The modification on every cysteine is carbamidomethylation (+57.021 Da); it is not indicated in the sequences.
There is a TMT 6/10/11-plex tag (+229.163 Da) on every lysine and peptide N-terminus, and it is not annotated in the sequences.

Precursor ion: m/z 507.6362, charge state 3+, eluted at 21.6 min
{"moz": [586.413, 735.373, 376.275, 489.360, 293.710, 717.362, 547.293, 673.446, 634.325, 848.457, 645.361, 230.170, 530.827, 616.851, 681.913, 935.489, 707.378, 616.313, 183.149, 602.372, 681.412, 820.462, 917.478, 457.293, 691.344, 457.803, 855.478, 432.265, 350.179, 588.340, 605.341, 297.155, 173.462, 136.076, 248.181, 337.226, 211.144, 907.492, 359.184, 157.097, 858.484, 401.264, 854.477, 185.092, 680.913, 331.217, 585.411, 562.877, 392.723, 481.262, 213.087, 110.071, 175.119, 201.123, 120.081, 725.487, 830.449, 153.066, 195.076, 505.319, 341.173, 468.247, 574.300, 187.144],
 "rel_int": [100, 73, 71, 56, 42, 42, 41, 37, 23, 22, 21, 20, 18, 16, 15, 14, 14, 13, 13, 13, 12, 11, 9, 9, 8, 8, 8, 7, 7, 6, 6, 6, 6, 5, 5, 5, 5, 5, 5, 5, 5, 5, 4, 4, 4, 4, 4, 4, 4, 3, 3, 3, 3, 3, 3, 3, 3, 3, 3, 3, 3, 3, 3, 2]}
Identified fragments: {"y1": 376.275, "y2": 489.360, "y3": 586.413, "y3++": 293.710, "y4": 673.446, "y4++": 337.226, "b1": 331.217, "b2": 432.265, "b3": 547.293, "b4": 634.325, "b5": 735.373, "b6": 848.457, "b7": 935.489, "b4-H2O": 616.313, "b5-H2O": 717.362, "b6-H2O": 830.449, "b7-H2O": 917.478, "a5": 707.378, "a6": 820.462, "a7": 907.492, "int(SP-CO)": 157.097, "int(PL-CO)": 183.149, "int(SP)": 185.092, "int(LS)": 201.123, "int(PL)": 211.144, "tag ion": 230.170}
ID: TTN(deam)STLSPLK (99%)
Monoisotopic mass: 1519.8863 Da
Matched intensity: 73%
Backbone bonds with an ion: 9 of 9
Protein's organism: Homo sapiens
Precursor neutral mass: 1519.887 Da
Order not fixed by the main ion series: none

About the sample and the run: This sample is of Homo sapiens origin. Conditions of this sample: material: sperm from semen; clinical group: normal. Protein cleavage by trypsin. Spectra were acquired by HCD fragmentation; the instrument was Orbitrap Fusion.